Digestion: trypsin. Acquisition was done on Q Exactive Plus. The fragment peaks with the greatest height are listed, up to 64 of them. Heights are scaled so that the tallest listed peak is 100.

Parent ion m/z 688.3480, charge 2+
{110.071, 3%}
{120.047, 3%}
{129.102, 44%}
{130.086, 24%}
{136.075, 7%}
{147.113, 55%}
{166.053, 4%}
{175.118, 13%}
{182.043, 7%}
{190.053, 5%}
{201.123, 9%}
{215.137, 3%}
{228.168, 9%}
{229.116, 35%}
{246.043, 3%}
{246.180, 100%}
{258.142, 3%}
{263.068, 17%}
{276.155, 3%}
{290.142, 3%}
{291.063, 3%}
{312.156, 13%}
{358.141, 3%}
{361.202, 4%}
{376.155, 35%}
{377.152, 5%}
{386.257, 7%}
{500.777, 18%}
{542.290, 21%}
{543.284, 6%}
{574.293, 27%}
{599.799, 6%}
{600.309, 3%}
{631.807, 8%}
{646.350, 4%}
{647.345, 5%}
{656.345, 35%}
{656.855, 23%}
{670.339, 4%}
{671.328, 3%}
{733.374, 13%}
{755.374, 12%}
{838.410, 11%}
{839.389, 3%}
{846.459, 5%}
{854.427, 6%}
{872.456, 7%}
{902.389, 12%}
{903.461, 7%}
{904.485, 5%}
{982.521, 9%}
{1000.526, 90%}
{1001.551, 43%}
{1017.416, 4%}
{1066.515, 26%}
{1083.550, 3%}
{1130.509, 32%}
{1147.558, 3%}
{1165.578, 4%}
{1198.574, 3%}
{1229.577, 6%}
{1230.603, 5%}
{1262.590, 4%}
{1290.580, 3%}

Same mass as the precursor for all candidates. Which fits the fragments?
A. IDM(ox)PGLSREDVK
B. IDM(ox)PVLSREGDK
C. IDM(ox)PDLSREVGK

IDM(ox)PGLSREDVK, option A. How many b and y ions does each candidate match? 16 for A, 10 for B and 10 for C.

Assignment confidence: 99%
Assigned peaks:
* 129.102 = y1-H2O
* 130.086 = y1-NH3
* 147.113 = y1
* 201.123 = a2
* 228.168 = y2-H2O
* 229.116 = b2
* 246.180 = y2
* 258.142 = internal GLS
* 263.068 = internal DM(ox)
* 312.156 = b3-CH4SO
* 358.141 = b3-H2O
* 361.202 = y3
* 376.155 = b3
* 500.777 = y9++
* 542.290 = y10-CH4SO++
* 574.293 = y10++
* 599.799 = y11-CH4SO++
* 631.807 = y11++
* 646.350 = y5
* 656.345 = prec-CH4SO++
* 733.374 = y6
* 846.459 = y7
* 982.521 = y9-H2O
* 1000.526 = y9
* 1066.515 = b10-CH4SO
* 1130.509 = b10
* 1147.558 = y10
* 1165.578 = b11-CH4SO
* 1229.577 = b11
* 1262.590 = y11